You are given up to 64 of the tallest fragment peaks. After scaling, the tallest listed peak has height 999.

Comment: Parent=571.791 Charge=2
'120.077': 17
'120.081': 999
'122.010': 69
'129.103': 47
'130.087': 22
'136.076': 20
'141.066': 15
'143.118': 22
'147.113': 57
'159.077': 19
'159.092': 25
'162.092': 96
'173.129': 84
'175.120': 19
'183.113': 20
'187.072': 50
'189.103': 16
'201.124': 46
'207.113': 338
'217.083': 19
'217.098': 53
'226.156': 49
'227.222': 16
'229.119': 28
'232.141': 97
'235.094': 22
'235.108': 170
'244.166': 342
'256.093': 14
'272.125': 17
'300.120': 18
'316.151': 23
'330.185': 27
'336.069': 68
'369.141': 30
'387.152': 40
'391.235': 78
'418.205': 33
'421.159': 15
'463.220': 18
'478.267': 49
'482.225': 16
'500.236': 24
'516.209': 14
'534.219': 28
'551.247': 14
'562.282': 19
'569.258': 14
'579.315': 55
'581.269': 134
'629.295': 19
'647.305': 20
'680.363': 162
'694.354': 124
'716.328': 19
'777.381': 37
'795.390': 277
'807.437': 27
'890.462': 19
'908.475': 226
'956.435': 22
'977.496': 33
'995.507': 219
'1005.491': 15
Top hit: FSLDTTSFPK
Certainty: 0.99
PTMs: none | Molecular formula: C53H79N11O17 | Calculated mass: 1141.5655 Da | Share of listed intensity explained: 74% | Bond coverage: 9 of 9 | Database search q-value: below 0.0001 | Residues the ladder does not order: none
Identified fragments:
'120.077': 17 <?>
'120.081': 999 <immonium F>
'122.010': 69 <?>
'129.103': 47 <y1-H2O>
'130.087': 22 <y1-NH3>
'136.076': 20 <?>
'141.066': 15 <?>
'143.118': 22 <?>
'147.113': 57 <y1>
'159.077': 19 <?>
'159.092': 25 <?>
'162.092': 96 <?>
'173.129': 84 <internal-SL-CO>
'175.120': 19 <?>
'183.113': 20 <internal-SL-H2O>
'187.072': 50 <?>
'189.103': 16 <?>
'201.124': 46 <internal-SL>
'207.113': 338 <a2>
'217.083': 19 <internal-DT>
'217.098': 53 <b2-H2O>
'226.156': 49 <y2-H2O>
'227.222': 16 <?>
'229.119': 28 <internal-LD>
'232.141': 97 <?>
'235.094': 22 <?>
'235.108': 170 <b2>
'244.166': 342 <y2>
'256.093': 14 <?>
'272.125': 17 <?>
'300.120': 18 <?>
'316.151': 23 <internal-SLD>
'330.185': 27 <b3-H2O>
'336.069': 68 <?>
'369.141': 30 <?>
'387.152': 40 <?>
'391.235': 78 <y3>
'418.205': 33 <?>
'421.159': 15 <?>
'463.220': 18 <b4>
'478.267': 49 <y4>
'482.225': 16 <?>
'500.236': 24 <?>
'516.209': 14 <?>
'534.219': 28 <?>
'551.247': 14 <?>
'562.282': 19 <?>
'569.258': 14 <?>
'579.315': 55 <y5>
'581.269': 134 <?>
'629.295': 19 <?>
'647.305': 20 <b6-H2O>
'680.363': 162 <y6>
'694.354': 124 <?>
'716.328': 19 <?>
'777.381': 37 <y7-H2O>
'795.390': 277 <y7>
'807.437': 27 <?>
'890.462': 19 <y8-H2O>
'908.475': 226 <y8>
'956.435': 22 <?>
'977.496': 33 <y9-H2O>
'995.507': 219 <y9>
'1005.491': 15 <?>

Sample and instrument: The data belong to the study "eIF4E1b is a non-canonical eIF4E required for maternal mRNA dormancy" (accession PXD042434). Sample origin: Danio rerio. Digestion: trypsin. Fragment ions were generated by HCD.